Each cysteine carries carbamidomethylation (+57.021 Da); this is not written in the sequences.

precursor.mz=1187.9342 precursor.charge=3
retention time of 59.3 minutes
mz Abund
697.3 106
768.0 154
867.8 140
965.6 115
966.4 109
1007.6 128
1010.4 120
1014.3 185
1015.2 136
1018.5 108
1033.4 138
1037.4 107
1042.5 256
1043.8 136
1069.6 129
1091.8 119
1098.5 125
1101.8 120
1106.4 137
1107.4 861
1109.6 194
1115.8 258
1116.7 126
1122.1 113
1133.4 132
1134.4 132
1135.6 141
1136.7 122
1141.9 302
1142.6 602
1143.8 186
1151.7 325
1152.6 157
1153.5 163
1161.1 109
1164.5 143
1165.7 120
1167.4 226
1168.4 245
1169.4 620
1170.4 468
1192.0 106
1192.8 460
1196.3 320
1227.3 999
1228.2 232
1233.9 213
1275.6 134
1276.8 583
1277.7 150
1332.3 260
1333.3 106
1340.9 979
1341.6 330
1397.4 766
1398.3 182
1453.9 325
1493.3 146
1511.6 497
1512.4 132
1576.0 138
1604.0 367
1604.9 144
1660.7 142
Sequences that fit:
- LEIGQDLIQVAVAQYADTVRPEFYFNSYPSK | near certain, 99%
Modified residues: none
Elemental formula: C164H245N39O50
Protein match: Collagen alpha-3(VI) chain (COL6A3, A0A5F5PTP6)
Organism: Equus caballus
Fragment ions: 768.0 y12²⁺, 1010.4 b9, 1042.5 y17²⁺, 1106.4 y18²⁺, 1107.4 y29³⁺, 1109.6 b10, 1141.9 y19²⁺, 1192.0 y20²⁺, 1227.3 y21²⁺, 1276.8 y22²⁺, 1340.9 y23²⁺, 1397.4 y24²⁺, 1453.9 y25²⁺, 1511.6 y26²⁺, 1604.0 y28²⁺, 1660.7 y29²⁺

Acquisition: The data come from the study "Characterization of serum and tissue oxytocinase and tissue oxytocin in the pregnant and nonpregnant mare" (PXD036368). Sample origin: Equus caballus. The enzyme used for digestion was trypsin. Acquisition instrument: Orbitrap Fusion. Fragments were measured at unit resolution, so match them within 0.5 m/z.